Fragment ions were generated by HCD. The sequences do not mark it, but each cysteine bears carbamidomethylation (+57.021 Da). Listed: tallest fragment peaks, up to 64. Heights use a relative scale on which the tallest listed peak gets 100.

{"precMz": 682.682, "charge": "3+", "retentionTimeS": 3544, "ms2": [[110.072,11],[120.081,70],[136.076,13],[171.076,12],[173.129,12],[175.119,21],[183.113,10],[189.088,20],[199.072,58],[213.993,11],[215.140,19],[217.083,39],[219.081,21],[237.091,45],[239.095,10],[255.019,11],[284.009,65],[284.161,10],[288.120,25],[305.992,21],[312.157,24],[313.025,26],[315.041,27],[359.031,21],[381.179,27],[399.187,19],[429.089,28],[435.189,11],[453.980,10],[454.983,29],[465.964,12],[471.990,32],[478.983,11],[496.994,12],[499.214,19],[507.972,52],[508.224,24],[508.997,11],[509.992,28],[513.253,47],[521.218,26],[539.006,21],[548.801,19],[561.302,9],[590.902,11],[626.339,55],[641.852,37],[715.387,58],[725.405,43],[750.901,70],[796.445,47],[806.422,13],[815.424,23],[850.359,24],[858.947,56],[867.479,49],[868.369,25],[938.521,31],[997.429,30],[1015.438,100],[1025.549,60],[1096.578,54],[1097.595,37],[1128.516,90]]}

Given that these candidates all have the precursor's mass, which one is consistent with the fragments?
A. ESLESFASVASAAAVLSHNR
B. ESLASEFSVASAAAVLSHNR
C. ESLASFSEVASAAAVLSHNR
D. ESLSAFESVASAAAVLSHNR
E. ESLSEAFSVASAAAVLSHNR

E. For the b and y ions, the match counts are 14 for A, 14 for B, 12 for C, 14 for D and 16 for E.

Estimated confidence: secure, 99%
Peak annotations: 110.072 imm H, 120.081 imm F, 175.119 y1, 189.088 a2, 199.072 b2-H2O, 217.083 b2, 288.120 internal SEA, 312.157 b3-H2O, 399.187 b4-H2O, 435.189 internal SEAF, 513.253 y4, 548.801 y11++, 626.339 y5, 641.852 y13++, 715.387 y14++, 725.405 y6, 750.901 y15++, 796.445 y7, 806.422 y16-H2O++, 815.424 y16++, 858.947 y17++, 867.479 y8, 938.521 y9, 1025.549 y10, 1096.578 y11